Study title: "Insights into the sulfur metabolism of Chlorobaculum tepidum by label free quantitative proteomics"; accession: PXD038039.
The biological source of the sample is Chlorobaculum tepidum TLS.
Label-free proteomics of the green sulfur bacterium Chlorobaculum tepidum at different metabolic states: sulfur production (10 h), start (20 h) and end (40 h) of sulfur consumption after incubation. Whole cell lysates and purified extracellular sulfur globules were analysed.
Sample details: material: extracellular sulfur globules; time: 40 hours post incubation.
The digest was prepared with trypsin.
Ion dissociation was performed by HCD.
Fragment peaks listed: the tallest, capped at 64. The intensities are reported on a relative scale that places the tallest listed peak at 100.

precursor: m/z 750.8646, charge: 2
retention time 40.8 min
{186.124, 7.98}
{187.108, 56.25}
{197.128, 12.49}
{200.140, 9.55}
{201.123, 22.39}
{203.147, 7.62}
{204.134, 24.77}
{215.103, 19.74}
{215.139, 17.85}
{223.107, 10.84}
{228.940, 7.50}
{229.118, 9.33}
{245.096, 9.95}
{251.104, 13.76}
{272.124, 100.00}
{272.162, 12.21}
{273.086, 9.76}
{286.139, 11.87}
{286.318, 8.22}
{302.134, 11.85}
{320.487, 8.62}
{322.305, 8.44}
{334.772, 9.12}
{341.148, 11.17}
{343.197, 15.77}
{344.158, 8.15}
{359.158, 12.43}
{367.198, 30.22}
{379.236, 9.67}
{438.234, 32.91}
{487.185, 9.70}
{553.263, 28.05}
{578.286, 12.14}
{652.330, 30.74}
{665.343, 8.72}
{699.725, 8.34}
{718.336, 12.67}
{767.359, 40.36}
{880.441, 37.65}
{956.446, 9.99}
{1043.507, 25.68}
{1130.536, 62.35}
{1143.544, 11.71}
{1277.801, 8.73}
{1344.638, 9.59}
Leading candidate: GVDVSYLDVDAYGK
How sure: very high
Modified residues: none; Elemental formula: C67H101N15O24; Error: +0.2 ppm; From protein: cysteine desulfurase (iscS, Q8KB03); Taxon: Chlorobaculum tepidum; Precursor neutral mass: 1499.715 Da; Order not fixed by the main ion series: G1-V2, G13-K14
Matched peaks:
ion	m/z
y2	204.134
y3	367.198
y4	438.234
y5	553.263
y6	652.330
y7	767.359
y8	880.441
y9	1043.507
y10	1130.536
y12	1344.638
b3	272.124
y2-H2O	186.124
y2-NH3	187.108
int(LD-CO)	201.123
int(VD)	215.103
int(SY-CO)	223.107
int(LD)	229.118
int(SY)	251.104
int(VDA)	286.139
int(DVS)	302.134